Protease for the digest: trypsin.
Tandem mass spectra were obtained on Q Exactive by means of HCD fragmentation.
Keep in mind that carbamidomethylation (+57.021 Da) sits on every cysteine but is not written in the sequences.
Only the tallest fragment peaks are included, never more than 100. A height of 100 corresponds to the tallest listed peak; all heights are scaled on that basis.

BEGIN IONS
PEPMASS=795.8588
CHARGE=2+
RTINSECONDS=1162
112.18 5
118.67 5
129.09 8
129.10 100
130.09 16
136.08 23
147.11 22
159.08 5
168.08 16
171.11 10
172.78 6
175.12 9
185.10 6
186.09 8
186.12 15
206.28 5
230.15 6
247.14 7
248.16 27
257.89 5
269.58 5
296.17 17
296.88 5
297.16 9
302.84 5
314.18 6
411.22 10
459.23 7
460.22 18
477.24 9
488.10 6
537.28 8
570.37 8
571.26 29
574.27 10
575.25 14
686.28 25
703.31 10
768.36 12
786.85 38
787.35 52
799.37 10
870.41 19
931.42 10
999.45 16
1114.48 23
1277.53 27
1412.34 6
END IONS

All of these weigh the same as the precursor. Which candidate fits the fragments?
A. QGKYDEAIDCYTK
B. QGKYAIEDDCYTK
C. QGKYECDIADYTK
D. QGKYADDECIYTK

Final answer: A, QGKYDEAIDCYTK. Counting the matched b and y ions gives 14 for A, 11 for B, 9 for C and 9 for D.

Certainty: firm, 99%
Explained peaks:
- 129.10: y1-H2O+
- 787.35: parent-NH3++
- 786.85: parent-H2O++
- 571.26: y4+
- 248.16: y2+
- 1277.53: y10+
- 686.28: y5+
- 1114.48: y9+
- 136.08: imm Y
- 147.11: y1+
- 870.41: y7+
- 460.22: b4-NH3+
- 296.17: b3-H2O+
- 130.09: y1-NH3+
- 999.45: y8+
- 168.08: b2-H2O+
- 186.12: internal GK
- 575.25: b5-NH3+
- 574.27: b5-H2O+
- 799.37: y6+
- 411.22: y3+
- 703.31: y11++
- 297.16: b3-NH3+
- 477.24: b4+
- 186.09: b2+
- 459.23: b4-H2O+
- 230.15: y2-H2O+
- 314.18: b3+